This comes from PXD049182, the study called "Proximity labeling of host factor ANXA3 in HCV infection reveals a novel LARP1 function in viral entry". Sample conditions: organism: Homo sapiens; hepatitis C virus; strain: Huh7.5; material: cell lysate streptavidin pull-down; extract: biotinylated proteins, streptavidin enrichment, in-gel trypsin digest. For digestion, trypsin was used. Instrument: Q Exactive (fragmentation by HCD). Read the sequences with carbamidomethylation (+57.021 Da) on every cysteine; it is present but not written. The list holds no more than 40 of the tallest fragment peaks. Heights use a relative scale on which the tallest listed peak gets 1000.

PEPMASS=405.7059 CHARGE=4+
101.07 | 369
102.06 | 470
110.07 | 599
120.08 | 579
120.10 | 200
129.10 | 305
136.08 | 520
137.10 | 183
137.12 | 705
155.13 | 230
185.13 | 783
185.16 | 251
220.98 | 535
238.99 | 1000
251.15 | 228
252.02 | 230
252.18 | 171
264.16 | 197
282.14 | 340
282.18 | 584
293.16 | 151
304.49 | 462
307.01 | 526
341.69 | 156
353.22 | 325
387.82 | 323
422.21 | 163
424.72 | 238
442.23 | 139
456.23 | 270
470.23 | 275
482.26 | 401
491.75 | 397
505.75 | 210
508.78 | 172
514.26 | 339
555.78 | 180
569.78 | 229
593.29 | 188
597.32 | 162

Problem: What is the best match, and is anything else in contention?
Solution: R[Label:13C(6)15N(4)]DHR[Label:13C(6)15N(4)]PPCAQEAPR[Label:13C(6)15N(4)] (very high)

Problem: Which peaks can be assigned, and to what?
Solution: immonium Q (101.07), immonium E (102.06), immonium H (110.07), y1 (185.13), b2 (282.14), y2 (282.18), b4^2 (293.16), b5^2 (341.69), y3 (353.22), b7^2 (470.23), y4 (482.26), b8^2 (505.75), b9^2 (569.78), y5-17 (593.29)

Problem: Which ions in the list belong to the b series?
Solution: b2, b4, b5, b7, b8 and b9.

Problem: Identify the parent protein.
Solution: Sequestosome-1 (SQSTM1, Q13501, Homo sapiens), residues 107 to 119.